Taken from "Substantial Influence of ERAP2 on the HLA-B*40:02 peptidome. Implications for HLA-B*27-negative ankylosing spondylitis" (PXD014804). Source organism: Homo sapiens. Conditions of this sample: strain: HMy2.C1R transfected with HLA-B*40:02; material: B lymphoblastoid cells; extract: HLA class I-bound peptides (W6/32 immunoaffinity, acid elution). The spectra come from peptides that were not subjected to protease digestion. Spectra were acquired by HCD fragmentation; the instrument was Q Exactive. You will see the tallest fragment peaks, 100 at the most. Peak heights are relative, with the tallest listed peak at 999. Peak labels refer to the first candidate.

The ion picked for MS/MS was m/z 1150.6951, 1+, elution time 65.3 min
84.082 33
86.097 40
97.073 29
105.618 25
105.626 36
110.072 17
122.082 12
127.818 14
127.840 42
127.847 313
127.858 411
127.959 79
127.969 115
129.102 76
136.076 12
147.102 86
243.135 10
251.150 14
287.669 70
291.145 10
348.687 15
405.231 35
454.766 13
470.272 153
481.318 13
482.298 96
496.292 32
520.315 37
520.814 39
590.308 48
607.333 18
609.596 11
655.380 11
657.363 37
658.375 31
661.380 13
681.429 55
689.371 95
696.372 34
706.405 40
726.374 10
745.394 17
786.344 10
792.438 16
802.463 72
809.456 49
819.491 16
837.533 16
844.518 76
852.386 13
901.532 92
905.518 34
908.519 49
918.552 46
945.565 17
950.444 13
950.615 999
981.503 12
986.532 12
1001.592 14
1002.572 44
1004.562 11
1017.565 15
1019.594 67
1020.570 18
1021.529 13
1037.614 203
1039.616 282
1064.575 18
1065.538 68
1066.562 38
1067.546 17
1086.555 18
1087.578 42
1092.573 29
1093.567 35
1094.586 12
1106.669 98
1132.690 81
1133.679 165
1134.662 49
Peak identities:
y6	681.429
y7	837.533
y8	950.615
b4	470.272
b5	607.333
b6	706.405
b7	819.491
b8	918.552
b9	1019.594
b5-17	590.308
b6-17	689.371
b7-17	802.463
b8-17	901.532
b9-18	1001.592
b9-17	1002.572
parent-18	1132.690
parent-17	1133.679
internal-EI	243.135
imm L/I	86.097
imm H	110.072
Candidate: AEIRHVLVTL
Match probability: 0.99
Mods: none
Molecular formula: C52H91N15O14
Calculated monoisotopic mass: 1149.6870 Da
Bonds covered: 8 of 9
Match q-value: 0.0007
Observed mass: 1149.688 Da
Order not shown by the fragments: A1-E2